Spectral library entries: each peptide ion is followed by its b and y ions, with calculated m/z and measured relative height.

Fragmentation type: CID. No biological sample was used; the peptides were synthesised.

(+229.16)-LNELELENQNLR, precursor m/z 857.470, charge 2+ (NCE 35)
288.203 <3> y2;
343.254 <25> b1;
402.246 <4> y3;
457.297 <24> b2;
530.305 <7> y4;
586.340 <67> b3;
644.347 <83> y5;
699.424 <39> b4;
773.390 <25> y6;
828.466 <100> b5;
886.474 <76> y7;
941.551 <41> b6;
1015.517 <41> y8;
1070.593 <86> b7;
1128.601 <63> y9;
1184.636 <15> b8;
1257.643 <21> y10;
1312.695 <12> b9;
1371.686 <70> y11;
1426.738 <15> b10;
1539.822 <23> b11

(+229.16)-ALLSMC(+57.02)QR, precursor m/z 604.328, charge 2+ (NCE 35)
175.119 <7> y1;
301.207 <75> b1;
303.178 <8> y2;
414.291 <92> b2;
463.208 <11> y3;
527.375 <87> b3;
594.249 <12> y4;
614.407 <83> b4;
681.281 <89> y5;
745.448 <65> b5;
794.365 <95> y6;
905.479 <51> b6;
907.449 <100> y7;
1033.537 <34> b7

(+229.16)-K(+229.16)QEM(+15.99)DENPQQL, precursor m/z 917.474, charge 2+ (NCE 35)
485.272 <21> y4;
553.799 <9> b5 2+;
587.428 <3> b1;
618.321 <6> b6 2+;
675.342 <27> b7 2+;
715.487 <3> b2;
723.869 <6> b8 2+;
728.357 <3> y6;
787.898 <39> b9 2+;
843.384 <9> y7;
844.529 <12> b3;
851.927 <100> b10 2+;
1106.592 <24> b5;
1235.634 <9> b6;
1349.677 <36> b7

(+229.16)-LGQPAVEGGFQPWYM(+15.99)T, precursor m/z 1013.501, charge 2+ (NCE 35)
343.254 <2> b1;
400.276 <1> b2;
430.164 <6> y3;
528.334 <16> b3;
616.244 <2> y4;
696.424 <9> b5;
713.296 <74> y5;
795.493 <22> b6;
841.355 <13> y6;
924.535 <19> b7;
981.557 <26> b8;
988.423 <3> y7;
1038.578 <4> b9;
1045.445 <2> y8;
1102.466 <10> y9;
1185.646 <22> b10;
1231.509 <12> y10;
1313.705 <100> b11;
1330.577 <2> y11;
1498.667 <8> y13;
1596.837 <8> b13;
1683.747 <2> y15;
1759.901 <6> b14

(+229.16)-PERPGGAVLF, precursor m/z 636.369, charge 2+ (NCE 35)
279.170 <6> y2;
383.724 <2> b5 2+;
412.235 <3> b6 2+;
447.753 <14> b7 2+;
456.266 <13> b2;
473.261 <2> y9 2+;
497.288 <56> b8 2+;
506.297 <3> y5;
553.830 <100> b9 2+;
563.319 <13> y6;
612.367 <9> b3;
660.372 <6> y7;
766.441 <1> b5;
816.473 <13> y8;
823.462 <1> b6;
894.500 <7> b7;
945.515 <2> y9;
993.568 <19> b8;
1106.652 <4> b9

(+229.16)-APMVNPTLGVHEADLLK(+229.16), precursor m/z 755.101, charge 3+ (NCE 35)
301.207 <13> b1;
359.239 <3> y4 2+;
376.276 <57> y1;
394.758 <2> y5 2+;
398.260 <2> b2;
459.279 <3> y6 2+;
489.360 <50> y2;
527.808 <50> y7 2+;
529.301 <11> b3;
577.343 <8> y8 2+;
602.444 <71> y3;
605.853 <17> y9 2+;
628.369 <19> b4;
662.395 <14> y10 2+;
673.876 <65> b11 2+;
712.919 <5> y11 2+;
717.471 <50> y4;
738.398 <100> b12 2+;
742.412 <57> b5;
761.446 <3> y12 2+;
773.916 <22> b13 2+;
788.508 <79> y5;
818.467 <7> y13 2+;
831.430 <99> b14 2+;
839.465 <2> b6;
868.001 <3> y14 2+;
887.972 <66> b15 2+;
917.551 <65> y6;
933.521 <4> y15 2+;
940.512 <12> b7;
944.514 <58> b16 2+;
982.048 <65> y16 2+;
1053.596 <40> b8;
1054.609 <89> y7;
1110.618 <20> b9;
1153.678 <4> y8;
1209.686 <55> b10;
1210.699 <47> y9;
1323.783 <2> y10;
1521.884 <2> y12

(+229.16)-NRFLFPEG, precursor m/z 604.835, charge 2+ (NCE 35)
205.082 <1> y2;
302.135 <37> y3;
344.213 <5> b1;
380.737 <11> b4 2+;
449.203 <11> y4;
454.271 <41> b5 2+;
500.314 <5> b2;
502.798 <28> b6 2+;
567.319 <100> b7 2+;
647.383 <3> b3;
760.467 <16> b4;
865.457 <5> y7;
907.535 <45> b5

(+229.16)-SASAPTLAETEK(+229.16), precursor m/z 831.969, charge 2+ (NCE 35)
317.202 <16> b1;
376.276 <25> y1;
388.239 <18> b2;
475.271 <47> b3;
505.318 <11> y2;
510.792 <1> y7 2+;
546.308 <52> b4;
606.366 <42> y3;
735.409 <20> y4;
744.409 <17> b6;
806.446 <33> y5;
857.493 <13> b7;
919.530 <9> y6;
928.530 <14> b8;
1020.577 <3> y7;
1057.573 <18> b9;
1117.630 <100> y8;
1158.620 <4> b10;
1188.667 <18> y9;
1275.699 <16> y10;
1287.663 <10> b11;
1346.736 <7> y11

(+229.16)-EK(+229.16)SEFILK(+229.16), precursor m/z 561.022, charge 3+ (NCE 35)
358.739 <9> b2 2+;
359.213 <16> b1;
375.260 <5> y4 2+;
376.276 <57> y1;
402.255 <18> b3 2+;
466.776 <100> b4 2+;
489.360 <82> y2;
540.310 <93> b5 2+;
596.853 <84> b6 2+;
602.444 <32> y3;
653.395 <50> b7 2+;
661.926 <48> y7 2+;
716.471 <2> b2;
749.512 <45> y4;
803.503 <2> b3;
878.555 <5> y5;
932.545 <5> b4;
965.587 <16> y6;
1079.614 <5> b5;
1192.698 <5> b6;
1305.782 <5> b7